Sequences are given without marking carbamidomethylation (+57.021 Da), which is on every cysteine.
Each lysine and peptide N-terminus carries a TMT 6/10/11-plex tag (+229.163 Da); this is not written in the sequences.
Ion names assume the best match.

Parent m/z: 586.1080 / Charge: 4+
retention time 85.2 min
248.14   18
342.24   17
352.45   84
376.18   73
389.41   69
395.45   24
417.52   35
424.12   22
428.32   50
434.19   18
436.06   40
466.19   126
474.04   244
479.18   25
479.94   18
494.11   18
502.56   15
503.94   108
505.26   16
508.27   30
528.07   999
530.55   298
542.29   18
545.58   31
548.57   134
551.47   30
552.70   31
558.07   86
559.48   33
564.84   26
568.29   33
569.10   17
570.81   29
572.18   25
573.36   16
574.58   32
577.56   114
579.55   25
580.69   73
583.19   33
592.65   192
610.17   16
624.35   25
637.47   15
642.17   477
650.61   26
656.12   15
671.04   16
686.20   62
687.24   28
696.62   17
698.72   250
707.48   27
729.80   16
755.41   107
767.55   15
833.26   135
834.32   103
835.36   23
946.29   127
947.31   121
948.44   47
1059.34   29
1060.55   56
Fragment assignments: 376.18 -> y1 +K, 479.18 -> y4^2 +SHK, 528.07 -> y5^2 +P, 592.65 -> y6^2 +E, 642.17 -> y7^2 +V, 698.72 -> y8^2 +L, 466.19 -> y8^3, 755.41 -> y9^2 +I, 503.94 -> y9^3, 686.20 -> b4, 833.26 -> b5 +F, 946.29 -> b6 +I, 1059.34 -> b7 +L, 530.55 -> b7^2, 570.81 -> b8-H2O^2, 687.24 -> b4 iso1
Best candidate: LDDLFILVEPSHKK, very high
Precursor error: +0.1 ppm
Bond coverage: 8 of 13
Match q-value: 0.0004
Protein match: Plexin-A2 (Plxna2, P70207)
Location: 142-155
Species: Mus musculus
Observed mass: 2340.403 Da
Order not shown by the fragments: L1-L4, S11-K13

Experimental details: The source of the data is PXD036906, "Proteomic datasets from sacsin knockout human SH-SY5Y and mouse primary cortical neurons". Organism(s): Mus musculus. Proteolysis: trypsin. Fragmentation technique: CID. Low-resolution MS/MS; allow 0.5 m/z on fragment masses.